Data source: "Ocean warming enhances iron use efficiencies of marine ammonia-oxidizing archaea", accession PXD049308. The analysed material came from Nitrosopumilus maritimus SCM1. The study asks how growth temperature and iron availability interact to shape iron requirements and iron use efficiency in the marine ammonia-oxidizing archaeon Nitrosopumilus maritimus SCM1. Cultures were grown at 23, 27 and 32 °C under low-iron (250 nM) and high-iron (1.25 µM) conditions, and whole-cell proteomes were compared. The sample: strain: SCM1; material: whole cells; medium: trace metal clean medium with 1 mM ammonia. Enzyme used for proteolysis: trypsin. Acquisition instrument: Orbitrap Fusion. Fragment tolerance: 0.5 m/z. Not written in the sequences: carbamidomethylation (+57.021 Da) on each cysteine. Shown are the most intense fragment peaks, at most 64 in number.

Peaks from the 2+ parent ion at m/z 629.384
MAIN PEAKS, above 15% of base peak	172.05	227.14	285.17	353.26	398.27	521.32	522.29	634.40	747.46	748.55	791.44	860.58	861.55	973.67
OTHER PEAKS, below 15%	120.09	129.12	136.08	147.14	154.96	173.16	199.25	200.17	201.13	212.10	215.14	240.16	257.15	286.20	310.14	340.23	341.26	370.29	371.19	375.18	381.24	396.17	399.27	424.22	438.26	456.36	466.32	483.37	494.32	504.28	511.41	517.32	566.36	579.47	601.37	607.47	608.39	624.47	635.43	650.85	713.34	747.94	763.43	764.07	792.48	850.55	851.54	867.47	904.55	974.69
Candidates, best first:
#1 GNLLILLPNYK (confidence 99%)
Elemental formula: C60H100N14O15
Intensity explained: 66%
Cleavages seen: 9 of 10
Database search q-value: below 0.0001
Species: Nitrosopumilus maritimus
Observed mass: 1256.753 Da
Peak assignments: {"147.14": "y(1)", "310.14": "y(2)", "424.22": "y(3)", "521.32": "y(4)", "634.40": "y(5)", "747.46": "y(6)", "860.58": "y(7)", "973.67": "y(8)", "172.05": "b(2)", "285.17": "b(3)", "398.27": "b(4)", "511.41": "b(5)", "624.47": "b(6)", "129.12": "y(1)-H2O", "504.28": "y(4)-NH3", "381.24": "b(4)-NH3", "494.32": "b(5)-NH3", "607.47": "b(6)-NH3", "257.15": "a(3)", "370.29": "a(4)", "483.37": "a(5)", "136.08": "immonium Y", "399.27": "b(4) iso1", "522.29": "y(4) iso1", "635.43": "y(5) iso1", "861.55": "y(7) iso1", "974.69": "y(8) iso1"}